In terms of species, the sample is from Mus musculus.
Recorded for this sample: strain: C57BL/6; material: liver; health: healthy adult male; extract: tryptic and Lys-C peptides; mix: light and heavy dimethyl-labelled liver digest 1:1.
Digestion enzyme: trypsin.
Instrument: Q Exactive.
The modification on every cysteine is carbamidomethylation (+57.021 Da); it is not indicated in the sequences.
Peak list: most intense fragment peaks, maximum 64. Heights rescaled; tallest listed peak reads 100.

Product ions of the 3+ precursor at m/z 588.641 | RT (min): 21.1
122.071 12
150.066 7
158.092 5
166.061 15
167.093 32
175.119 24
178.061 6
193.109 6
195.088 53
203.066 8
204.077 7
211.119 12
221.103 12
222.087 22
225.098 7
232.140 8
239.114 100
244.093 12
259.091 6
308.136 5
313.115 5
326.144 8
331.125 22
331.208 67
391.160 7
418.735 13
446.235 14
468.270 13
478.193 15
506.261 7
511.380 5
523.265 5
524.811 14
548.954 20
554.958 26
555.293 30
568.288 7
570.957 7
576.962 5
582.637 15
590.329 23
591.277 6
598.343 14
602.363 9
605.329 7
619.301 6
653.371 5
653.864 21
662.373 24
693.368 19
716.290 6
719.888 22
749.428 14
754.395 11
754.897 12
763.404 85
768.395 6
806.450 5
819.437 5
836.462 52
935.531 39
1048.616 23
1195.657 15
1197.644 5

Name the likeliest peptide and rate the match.
THSDQFLVSFK[Dimethyl]DVGR
Confidence in the match: high, 90%
Other possibilities: none close

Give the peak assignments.
158.092 -> y1-NH3+ | 175.119 -> y1+ | 203.066 -> SD internal | 211.119 -> a2+ | 221.103 -> b2-H2O+ | 225.098 -> HS internal | 232.140 -> y2+ | 239.114 -> b2+ | 244.093 -> DQ internal | 308.136 -> b3-H2O+ | 313.115 -> SDQ-H2O internal | 326.144 -> b3+ | 331.125 -> SDQ internal | 331.208 -> y3+ | 391.160 -> DQF internal | 418.735 -> y7++ | 446.235 -> y4+ | 468.270 -> y8++ | 478.193 -> SDQF internal | 506.261 -> SFK[Dimethyl]D internal | 524.811 -> y9++ | 554.958 -> y14+++ | 555.293 -> y14+++ isotope | 582.637 -> precursor-H2O+++ | 598.343 -> y10++ | 602.363 -> y5+ | 653.371 -> y11-H2O++ | 653.864 -> y11-NH3++ | 662.373 -> y11++ | 719.888 -> y12++ | 749.428 -> y6+ | 754.395 -> y13-H2O++ | 754.897 -> y13-NH3++ | 763.404 -> y13++ | 819.437 -> y7-NH3+ | 836.462 -> y7+ | 935.531 -> y8+ | 1048.616 -> y9+